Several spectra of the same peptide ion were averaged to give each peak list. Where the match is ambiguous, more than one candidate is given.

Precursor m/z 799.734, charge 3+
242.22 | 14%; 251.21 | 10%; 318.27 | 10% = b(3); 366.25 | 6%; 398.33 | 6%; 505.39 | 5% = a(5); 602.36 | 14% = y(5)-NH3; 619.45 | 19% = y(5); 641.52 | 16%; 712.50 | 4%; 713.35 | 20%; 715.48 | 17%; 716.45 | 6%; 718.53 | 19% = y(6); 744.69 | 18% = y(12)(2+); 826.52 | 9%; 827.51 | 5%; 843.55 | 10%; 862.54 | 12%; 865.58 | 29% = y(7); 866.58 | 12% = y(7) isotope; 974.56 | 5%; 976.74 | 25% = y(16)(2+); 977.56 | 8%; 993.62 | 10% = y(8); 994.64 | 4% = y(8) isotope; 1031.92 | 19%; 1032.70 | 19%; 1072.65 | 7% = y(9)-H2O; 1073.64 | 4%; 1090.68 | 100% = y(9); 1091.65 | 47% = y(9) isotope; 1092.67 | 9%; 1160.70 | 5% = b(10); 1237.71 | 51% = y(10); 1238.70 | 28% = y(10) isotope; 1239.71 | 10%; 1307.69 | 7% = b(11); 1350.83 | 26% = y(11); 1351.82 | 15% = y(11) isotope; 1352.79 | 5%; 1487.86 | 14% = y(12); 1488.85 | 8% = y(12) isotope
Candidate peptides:
1) GFIQSDYVHLFPQFVDDITR [0.99]
Calculated monoisotopic mass: 2396.1801 Da
Intensity explained: 69%
Bond coverage: 10 of 19

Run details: The sample analysed here came from Zea mays. Precursor fragmentation: HCD. Low-resolution MS/MS; allow 0.5 m/z on fragment masses.